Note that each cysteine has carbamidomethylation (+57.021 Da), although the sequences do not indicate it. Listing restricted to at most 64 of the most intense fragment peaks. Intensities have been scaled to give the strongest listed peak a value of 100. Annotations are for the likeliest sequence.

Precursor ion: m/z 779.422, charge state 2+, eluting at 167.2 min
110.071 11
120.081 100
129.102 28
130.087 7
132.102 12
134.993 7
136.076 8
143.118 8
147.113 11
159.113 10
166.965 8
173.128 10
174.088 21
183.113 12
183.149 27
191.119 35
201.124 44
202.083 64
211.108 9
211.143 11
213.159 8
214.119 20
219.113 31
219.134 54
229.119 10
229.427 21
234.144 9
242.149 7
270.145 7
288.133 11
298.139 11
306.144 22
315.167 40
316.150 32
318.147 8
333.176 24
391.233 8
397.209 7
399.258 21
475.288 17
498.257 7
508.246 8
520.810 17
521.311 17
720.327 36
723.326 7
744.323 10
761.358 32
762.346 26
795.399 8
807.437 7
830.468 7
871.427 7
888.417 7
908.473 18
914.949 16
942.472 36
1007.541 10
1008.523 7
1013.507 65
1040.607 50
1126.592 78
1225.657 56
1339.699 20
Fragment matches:
  110.071 imm(H)
  120.081 imm(F)
  132.102 y1
  174.088 int NS-CO
  191.119 a2
  201.124 y2-H2O
  202.083 int NS
  213.159 int LV
  214.119 int VN
  219.113 b2
  219.134 y2
  229.119 int LD
  288.133 b3-H2O
  306.144 b3
  315.167 y3-H2O
  316.150 y3-NH3
  333.176 y3
  498.257 b10-H2O^2
  807.437 y8-NH3
  871.427 b8
  908.473 y9-NH3
  942.472 b9
  1007.541 y10-NH3
  1013.507 b10
  1126.592 b11
  1225.657 b12
  1339.699 b13
Call: FASLDVTHAALVNSL
Confidence: 99%
Modifications: none | Molecular formula: C70H112N18O22 | Intensity explained: 62% | Protein match: Glycine N-acyltransferase-like protein Keg1 (Keg1, Q9DCY0) | Residues: 169-183 | Cleavage: one end was not made by the enzyme | Order taken from the database: F1-A2, L4-H8

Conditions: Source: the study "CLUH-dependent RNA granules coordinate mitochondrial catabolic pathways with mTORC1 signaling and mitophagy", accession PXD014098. The sample comes from Mus musculus. The sample: material: primary hepatocytes; genotype: liver-specific Cluh knockout. The peptides result from digestion with trypsin. Which instrument and fragmentation? Q Exactive and HCD.